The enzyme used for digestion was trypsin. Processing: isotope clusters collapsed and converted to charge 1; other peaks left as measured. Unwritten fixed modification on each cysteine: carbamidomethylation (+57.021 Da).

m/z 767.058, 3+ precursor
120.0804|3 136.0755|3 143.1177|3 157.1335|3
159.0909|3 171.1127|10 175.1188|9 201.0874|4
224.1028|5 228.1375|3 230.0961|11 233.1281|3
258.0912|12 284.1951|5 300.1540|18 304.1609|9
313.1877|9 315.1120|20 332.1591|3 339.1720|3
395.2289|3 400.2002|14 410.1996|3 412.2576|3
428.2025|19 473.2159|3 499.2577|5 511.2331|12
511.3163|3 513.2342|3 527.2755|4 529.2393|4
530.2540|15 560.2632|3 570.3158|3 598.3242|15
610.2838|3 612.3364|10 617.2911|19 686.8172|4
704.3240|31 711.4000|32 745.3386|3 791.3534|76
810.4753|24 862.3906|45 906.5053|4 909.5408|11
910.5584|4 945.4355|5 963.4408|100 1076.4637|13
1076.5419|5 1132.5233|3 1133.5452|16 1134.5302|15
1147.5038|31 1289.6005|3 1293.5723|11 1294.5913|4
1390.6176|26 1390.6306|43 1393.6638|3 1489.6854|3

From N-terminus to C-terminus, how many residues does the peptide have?
22 residues long.

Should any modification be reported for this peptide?
None to report.

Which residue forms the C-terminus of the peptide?
Arginine (R).

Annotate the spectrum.
143.1177 = a2, 171.1127 = b2, 175.1188 = y1, 201.0874 = int(AE), 230.0961 = int(PC-CO), 258.0912 = int(PC), 284.1951 = int(AIV), 300.1540 = b3, 304.1609 = y2, 313.1877 = int(QAI), 315.1120 = int(PCG), 412.2576 = int(VQAI), 473.2159 = y9-H2O(2+), 513.2342 = y4-NH3, 527.2755 = b5, 530.2540 = y4, 598.3242 = b6, 617.2911 = y5, 686.8172 = y13-H2O(2+), 704.3240 = y6, 711.4000 = b7, 745.3386 = y14(2+), 791.3534 = y7, 810.4753 = b8, 862.3906 = y8, 909.5408 = b9, 945.4355 = y9-H2O, 963.4408 = y9, 1076.5419 = y10, 1133.5452 = y11, 1293.5723 = y12, 1390.6306 = y13, 1489.6854 = y14

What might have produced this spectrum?
VAEVQAIVVPCGITASSSPEER (almost certain, 99%)

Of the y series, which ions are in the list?
y1, y2, y4, y5, y6, y7, y8, y9, y10, y11, y12, y13 and y14.